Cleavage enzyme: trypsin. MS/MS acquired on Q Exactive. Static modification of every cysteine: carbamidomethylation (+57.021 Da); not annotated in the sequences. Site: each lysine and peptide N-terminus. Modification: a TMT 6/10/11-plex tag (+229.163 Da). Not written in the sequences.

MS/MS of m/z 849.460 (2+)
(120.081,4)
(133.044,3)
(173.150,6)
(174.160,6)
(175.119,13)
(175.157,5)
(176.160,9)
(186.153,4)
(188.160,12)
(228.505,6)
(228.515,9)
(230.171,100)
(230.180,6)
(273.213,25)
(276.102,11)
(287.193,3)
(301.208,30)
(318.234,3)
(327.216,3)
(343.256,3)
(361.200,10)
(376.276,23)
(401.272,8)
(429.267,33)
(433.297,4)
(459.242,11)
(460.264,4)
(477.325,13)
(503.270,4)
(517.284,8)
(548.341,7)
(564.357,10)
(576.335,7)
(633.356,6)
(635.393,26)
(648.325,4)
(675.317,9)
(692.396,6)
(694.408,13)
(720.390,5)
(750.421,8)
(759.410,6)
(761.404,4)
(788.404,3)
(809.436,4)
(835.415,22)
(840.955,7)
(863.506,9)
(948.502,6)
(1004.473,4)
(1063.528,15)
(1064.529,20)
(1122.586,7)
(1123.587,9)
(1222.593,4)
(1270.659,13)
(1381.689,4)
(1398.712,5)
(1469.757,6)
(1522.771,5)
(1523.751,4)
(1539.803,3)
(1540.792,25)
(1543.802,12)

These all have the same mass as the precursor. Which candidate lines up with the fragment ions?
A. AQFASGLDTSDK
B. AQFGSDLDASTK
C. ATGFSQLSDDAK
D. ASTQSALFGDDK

Candidate B.

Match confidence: confident, 99%
Fragment assignments: 120.081 is F immonium, 230.171 is cleaved tag, 273.213 is a1, 301.208 is b1, 376.276 is y1, 401.272 is a2, 429.267 is b2, 477.325 is y2, 548.341 is a3, 564.357 is y3, 576.335 is b3, 633.356 is b4, 635.393 is y4, 692.396 is a5, 720.390 is b5, 750.421 is y5, 835.415 is b6, 840.955 is precursor-NH3++, 863.506 is y6, 948.502 is b7, 1063.528 is b8, 1122.586 is y9, 1123.587 is y9 isotope